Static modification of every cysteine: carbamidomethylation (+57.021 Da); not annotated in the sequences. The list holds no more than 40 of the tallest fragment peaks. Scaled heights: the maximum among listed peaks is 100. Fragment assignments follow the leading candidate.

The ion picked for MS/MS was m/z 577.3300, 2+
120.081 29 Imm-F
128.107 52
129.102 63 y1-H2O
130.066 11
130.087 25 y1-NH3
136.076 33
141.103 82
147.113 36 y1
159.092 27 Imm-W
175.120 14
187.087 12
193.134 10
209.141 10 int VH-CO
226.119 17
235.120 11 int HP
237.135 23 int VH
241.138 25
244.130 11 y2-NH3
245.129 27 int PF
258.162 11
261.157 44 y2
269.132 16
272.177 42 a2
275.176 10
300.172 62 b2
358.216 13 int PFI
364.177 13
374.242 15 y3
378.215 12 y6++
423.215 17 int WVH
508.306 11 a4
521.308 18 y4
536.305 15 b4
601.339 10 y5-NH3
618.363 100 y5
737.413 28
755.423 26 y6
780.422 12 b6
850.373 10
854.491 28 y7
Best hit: IWVHPFINK
Assignment confidence: high, 99%
Chemical formula: C58H84N14O11
Monoisotopic mass: 1152.6444 Da
Error: +0.9 ppm
Matched intensity: 67%
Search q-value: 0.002
Order taken from the database: I1-W2

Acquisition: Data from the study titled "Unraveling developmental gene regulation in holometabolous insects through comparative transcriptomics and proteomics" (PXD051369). The sample comes from Bombyx mori. Developmental time course of the silkworm Bombyx mori covering egg, larval, pupal and adult stages, profiled by paired proteomics and 3' RNA-seq from the same whole-animal samples. Five pooled replicates per timepoint were measured by label-free single-shot proteomics to characterise stage-specific protein dynamics and compare them with transcripts and with Drosophila melanogaster. Conditions of this sample: material: whole animal; time: pupa, day 3 post-pupation; stage: pupa. The peptides result from digestion with trypsin. The peptide ions were fragmented by HCD; the mass spectrometer was Orbitrap Exploris 480.